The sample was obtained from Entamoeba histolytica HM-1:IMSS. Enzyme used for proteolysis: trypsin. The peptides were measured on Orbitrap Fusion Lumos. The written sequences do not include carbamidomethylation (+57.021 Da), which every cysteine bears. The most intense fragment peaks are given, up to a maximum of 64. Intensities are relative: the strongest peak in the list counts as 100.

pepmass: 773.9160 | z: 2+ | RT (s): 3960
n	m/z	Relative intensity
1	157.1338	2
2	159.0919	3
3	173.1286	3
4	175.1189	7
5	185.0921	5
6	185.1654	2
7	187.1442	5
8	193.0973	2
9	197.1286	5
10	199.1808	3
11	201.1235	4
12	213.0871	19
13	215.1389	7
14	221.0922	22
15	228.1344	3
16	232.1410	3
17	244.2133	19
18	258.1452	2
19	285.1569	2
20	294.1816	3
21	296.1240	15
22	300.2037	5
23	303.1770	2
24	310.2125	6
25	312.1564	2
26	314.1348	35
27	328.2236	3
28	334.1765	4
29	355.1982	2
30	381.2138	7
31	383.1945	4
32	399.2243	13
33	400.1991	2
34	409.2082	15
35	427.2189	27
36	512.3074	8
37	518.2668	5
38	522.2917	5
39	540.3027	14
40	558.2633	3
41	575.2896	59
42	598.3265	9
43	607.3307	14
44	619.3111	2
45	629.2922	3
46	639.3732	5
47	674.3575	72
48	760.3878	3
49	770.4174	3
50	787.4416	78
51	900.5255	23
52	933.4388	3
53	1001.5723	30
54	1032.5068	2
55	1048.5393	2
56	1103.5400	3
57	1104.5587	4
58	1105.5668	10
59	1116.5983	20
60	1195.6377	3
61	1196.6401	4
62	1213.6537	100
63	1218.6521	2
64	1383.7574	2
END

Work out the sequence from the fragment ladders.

With m/z 773.9160 and charge 2+, the precursor has a neutral mass of 1545.817 Da.

y series read C-terminus first; origin at water plus a proton (19.018):
y1 175.1189: +156.1011 = R
y2 232.1410: +57.0221 = G
y3 303.1770: +71.0360 = A
y5 518.2668: +215.0898 = tentatively N + T, or Q + S, order unknown
y6 575.2896: +57.0228 = G
y7 674.3575: +99.0679 = V
y8 787.4416: +113.0841 = L/I
y9 900.5255: +113.0839 = L/I
y10 1001.5723: +101.0468 = T
y11 1116.5983: +115.0260 = D
y12 1213.6537: +97.0554 = P
y14 1383.7574: +170.1037 = tentatively A + V, or G + L/I, order unknown
Step from the last y ion to MH+: 163.07 = Y

b ladder, starting at 1.007 for a proton, read from the N-terminus:
b2 221.0922: +220.0849 = tentatively G + Y, order unknown
b3 334.1765: +113.0843 = L/I
b 760.3878: +426.2113 = a gap that this step does not resolve

Across the two ladders, b 221.0922 to the complement of y 1383.7574: 57.02 = G

Together the steps give YGLPDTLLVG(215.0898 Da)AGR, with each open stretch written as its mass. Each L may be isoleucine.

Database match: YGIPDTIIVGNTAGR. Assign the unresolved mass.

215.0898 = NT (calculated 215.091)
The peptide's calculated mass is 1545.815 Da.

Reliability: 0.99
Interpreted peaks:
y(1)+: 175.1189
int PD-CO: 185.0921
int TI-CO: 187.1442
a(2)+: 193.0973
int TI-H2O: 197.1286
int PD: 213.0871
int TI: 215.1389
b(2)+: 221.0922
y(2)+: 232.1410
int PDT-H2O: 296.1240
y(3)+: 303.1770
int TII-H2O: 310.2125
int PDT: 314.1348
int TII: 328.2236
b(3)+: 334.1765
int GIPD: 383.1945
int IPDT: 427.2189
y(5)+: 518.2668
int PDTII: 540.3027
y(6)-NH3+: 558.2633
y(6)+: 575.2896
y(12)-H2O++: 598.3265
y(12)++: 607.3307
b(6)-H2O+: 629.2922
int PDTIIV: 639.3732
y(7)+: 674.3575
b(7)+: 760.3878
y(8)-NH3+: 770.4174
y(8)+: 787.4416
y(9)+: 900.5255
y(10)+: 1001.5723
y(11)+: 1116.5983
y(12)-H2O+: 1195.6377
y(12)-H2O+ M+1: 1196.6401
y(12)+: 1213.6537
y(14)+: 1383.7574